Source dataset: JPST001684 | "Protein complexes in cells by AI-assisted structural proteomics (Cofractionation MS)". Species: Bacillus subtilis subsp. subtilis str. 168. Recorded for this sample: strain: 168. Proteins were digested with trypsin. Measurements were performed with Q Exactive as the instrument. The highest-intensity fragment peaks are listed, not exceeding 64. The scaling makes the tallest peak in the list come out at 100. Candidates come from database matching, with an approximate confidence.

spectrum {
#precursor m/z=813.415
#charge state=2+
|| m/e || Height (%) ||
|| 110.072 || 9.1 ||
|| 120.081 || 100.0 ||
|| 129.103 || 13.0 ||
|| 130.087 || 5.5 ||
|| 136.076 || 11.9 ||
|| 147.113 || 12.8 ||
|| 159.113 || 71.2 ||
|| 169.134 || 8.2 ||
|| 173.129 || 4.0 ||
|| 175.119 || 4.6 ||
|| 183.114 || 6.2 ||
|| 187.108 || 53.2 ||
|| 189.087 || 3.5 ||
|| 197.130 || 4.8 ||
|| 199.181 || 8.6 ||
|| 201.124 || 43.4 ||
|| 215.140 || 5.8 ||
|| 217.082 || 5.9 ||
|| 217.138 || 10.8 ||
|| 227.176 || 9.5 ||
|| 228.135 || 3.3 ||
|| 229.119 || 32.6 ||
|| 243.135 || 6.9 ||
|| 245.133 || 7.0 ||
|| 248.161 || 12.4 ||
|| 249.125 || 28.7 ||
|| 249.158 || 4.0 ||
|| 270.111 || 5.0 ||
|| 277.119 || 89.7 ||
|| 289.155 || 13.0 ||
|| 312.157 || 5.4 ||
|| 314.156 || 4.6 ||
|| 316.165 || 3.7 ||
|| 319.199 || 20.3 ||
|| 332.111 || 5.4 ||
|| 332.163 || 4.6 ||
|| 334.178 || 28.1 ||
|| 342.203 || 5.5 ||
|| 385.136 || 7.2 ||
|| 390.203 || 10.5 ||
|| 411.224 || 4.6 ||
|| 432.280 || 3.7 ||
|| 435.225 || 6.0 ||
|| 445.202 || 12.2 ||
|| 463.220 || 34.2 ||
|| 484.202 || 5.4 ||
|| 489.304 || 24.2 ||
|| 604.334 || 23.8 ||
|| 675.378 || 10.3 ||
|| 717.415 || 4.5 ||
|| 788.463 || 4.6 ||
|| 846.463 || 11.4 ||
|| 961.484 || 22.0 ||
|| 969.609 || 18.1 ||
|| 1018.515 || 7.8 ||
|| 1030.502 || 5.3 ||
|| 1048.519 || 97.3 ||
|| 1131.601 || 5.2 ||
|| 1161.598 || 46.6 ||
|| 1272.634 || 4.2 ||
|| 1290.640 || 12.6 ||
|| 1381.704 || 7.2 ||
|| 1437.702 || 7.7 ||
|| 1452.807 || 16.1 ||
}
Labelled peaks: 175.119 -> y_1; 604.334 -> y_6; 675.378 -> y_7; 788.463 -> y_8; 1018.515 -> y_10; 1131.601 -> y_11; 1381.704 -> y_13; 245.133 -> b_2; 332.163 -> b_3; 314.156 -> b_3-H2O; 217.138 -> a_2; 136.076 -> immonium Y
First choice: LMSYIDDIASISAAR, 90%
Modified residues: none; Molecular formula: C70H116N18O24S; Monoisotopic mass: 1624.8131 Da; Cleavages seen: 8 of 14; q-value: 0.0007; Protein match: Uncharacterized acyl-CoA thioester hydrolase YkhA (ykhA, P49851); Protein's organism: Bacillus subtilis